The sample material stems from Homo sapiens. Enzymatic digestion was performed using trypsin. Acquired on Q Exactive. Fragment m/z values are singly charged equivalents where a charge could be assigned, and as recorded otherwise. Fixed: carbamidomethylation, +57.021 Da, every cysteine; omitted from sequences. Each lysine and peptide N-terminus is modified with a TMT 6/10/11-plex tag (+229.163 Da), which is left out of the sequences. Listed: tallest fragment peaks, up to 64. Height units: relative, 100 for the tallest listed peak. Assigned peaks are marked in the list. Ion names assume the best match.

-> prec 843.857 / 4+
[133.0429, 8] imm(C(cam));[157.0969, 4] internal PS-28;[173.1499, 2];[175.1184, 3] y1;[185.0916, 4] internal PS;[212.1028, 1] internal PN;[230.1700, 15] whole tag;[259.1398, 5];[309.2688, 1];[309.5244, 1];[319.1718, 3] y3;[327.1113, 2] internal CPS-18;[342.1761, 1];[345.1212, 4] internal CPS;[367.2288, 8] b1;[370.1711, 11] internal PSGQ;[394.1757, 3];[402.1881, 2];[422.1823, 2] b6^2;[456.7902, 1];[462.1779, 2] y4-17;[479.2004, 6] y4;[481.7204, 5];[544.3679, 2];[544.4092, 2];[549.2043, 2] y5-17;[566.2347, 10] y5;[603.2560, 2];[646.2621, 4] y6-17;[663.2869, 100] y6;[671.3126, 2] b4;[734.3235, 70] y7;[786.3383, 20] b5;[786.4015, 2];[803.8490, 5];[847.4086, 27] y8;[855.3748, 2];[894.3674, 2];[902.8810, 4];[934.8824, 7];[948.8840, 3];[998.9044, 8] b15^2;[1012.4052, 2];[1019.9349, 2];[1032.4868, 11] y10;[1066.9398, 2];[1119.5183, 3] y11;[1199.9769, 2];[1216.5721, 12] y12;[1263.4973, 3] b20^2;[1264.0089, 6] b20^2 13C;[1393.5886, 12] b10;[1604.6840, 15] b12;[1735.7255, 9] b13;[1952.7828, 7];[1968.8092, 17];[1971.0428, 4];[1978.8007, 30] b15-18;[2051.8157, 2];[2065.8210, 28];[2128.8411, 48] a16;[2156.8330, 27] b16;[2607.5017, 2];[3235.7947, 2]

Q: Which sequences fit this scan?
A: HSCGDGFCSRPNMCTCPSGQIAPSCGSR
Probability: 99%

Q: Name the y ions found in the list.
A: y1, y3, y4, y5, y6, y7, y8, y10, y11 and y12.